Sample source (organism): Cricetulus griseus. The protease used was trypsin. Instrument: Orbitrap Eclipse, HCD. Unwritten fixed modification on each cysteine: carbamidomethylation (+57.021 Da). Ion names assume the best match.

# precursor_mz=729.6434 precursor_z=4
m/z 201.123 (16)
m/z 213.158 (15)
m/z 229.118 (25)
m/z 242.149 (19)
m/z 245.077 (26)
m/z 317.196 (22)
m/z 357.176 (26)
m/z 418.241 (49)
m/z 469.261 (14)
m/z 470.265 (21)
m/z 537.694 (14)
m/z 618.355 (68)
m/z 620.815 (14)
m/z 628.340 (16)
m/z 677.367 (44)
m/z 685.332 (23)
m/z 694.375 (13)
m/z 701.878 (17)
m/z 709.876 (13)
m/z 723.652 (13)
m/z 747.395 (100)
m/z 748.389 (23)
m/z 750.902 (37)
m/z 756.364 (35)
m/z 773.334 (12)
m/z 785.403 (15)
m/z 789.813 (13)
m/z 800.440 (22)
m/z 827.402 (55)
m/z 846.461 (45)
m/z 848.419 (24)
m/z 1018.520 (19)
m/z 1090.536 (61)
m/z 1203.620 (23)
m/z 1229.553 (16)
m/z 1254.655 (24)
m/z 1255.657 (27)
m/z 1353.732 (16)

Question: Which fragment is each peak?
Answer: 201.12 -> int SL, 213.16 -> int LV, 229.12 -> int DL, 242.15 -> b2, 245.08 -> int DE, 317.20 -> y3, 357.18 -> b3, 418.24 -> y4, 470.27 -> b4, 618.36 -> y6, 677.37 -> b12++, 747.40 -> y7, 750.90 -> b13++, 800.44 -> b14++, 846.46 -> y8, 1090.54 -> y10, 1203.62 -> y11, 1254.66 -> b11, 1255.66 -> b11 isotope, 1353.73 -> b12

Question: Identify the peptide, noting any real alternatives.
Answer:
  IQDLIDDKEALVFVLIDEVESLTAAR, very high, 99%

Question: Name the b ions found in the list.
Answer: b2, b3, b4, b11, b12, b13 and b14.